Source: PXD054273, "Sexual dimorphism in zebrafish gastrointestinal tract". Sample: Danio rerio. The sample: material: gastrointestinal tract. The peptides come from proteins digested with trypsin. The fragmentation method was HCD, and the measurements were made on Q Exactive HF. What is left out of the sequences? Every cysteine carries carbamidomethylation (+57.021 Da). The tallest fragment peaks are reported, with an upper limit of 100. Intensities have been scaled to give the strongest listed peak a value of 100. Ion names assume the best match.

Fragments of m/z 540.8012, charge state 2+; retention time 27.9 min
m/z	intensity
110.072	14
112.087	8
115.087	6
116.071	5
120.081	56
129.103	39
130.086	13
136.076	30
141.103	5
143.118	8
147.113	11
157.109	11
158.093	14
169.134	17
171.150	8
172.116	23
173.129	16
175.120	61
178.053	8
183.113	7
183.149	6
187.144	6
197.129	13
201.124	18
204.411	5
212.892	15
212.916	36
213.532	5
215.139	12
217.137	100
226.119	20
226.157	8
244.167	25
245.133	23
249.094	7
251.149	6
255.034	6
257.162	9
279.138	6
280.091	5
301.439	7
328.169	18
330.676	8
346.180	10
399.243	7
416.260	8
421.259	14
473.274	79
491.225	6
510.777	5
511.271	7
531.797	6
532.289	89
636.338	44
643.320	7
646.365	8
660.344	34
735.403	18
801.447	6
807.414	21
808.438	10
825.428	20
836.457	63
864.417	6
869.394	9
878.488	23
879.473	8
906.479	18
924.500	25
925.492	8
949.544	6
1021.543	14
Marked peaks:
ion	m/z
y1+ +R	175.120
y3+ +FV	421.259
y6+ +FQE	825.428
y7+ +V	924.500
b5+	660.344
b5++	330.676
b6+ +F	807.414
b7+ +V	906.479
y1-H2O+	157.109
y1-NH3+	158.093
y2-NH3+	257.162
b5-NH3+	643.320
a7+	878.488
parent-H2O++	531.797
parent-NH3++	532.289
imm R-NH3	112.087
imm F	120.081
Potential peptides: {"RVFQEFVR": 0.98}
PTMs: none
Calculated mass: 1079.5876 Da
Mass error: +0.2 ppm
Backbone bonds with an ion: 5 of 7
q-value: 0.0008
From protein: Annexin (anxa6, A8KBY8)
Location: 550-557
Protein's organism: Danio rerio